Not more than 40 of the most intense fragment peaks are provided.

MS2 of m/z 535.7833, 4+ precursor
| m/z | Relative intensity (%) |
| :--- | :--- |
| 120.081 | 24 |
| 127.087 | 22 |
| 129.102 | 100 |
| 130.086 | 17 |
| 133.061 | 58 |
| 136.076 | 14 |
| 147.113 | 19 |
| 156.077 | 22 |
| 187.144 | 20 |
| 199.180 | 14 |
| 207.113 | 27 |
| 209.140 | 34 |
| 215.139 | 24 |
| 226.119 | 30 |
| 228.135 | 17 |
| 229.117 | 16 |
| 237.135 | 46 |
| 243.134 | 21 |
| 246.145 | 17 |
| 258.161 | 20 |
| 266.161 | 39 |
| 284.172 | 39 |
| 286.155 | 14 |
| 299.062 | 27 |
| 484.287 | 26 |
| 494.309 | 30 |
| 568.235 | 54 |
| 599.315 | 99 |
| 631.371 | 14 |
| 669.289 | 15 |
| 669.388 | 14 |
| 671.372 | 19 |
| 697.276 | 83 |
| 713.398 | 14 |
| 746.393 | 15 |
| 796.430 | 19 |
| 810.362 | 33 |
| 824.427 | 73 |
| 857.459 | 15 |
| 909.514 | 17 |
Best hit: HVDTDELLETLKDHPIHK (0.99)
Modifications: none; Formula: C94H150N26O31; Monoisotopic mass: 2139.0960 Da; Error: +3.8 ppm; Explained intensity: 44%; Observed mass: 2139.104 Da; Stretches of unproven order: H1-V2, D3-D5, L8-K12, P15-I16
Assignments:
  147.113 y1
  284.172 y2
  494.309 y4
  631.371 y5
  746.393 y6
  237.135 b2
  568.235 b5
  697.276 b6
  810.362 b7
  129.102 y1-H2O
  130.086 y1-NH3
  266.161 y2-H2O
  857.459 y7-NH3
  209.140 a2

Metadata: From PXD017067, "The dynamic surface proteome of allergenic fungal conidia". The digesting enzyme was trypsin. Acquisition was done on Q Exactive.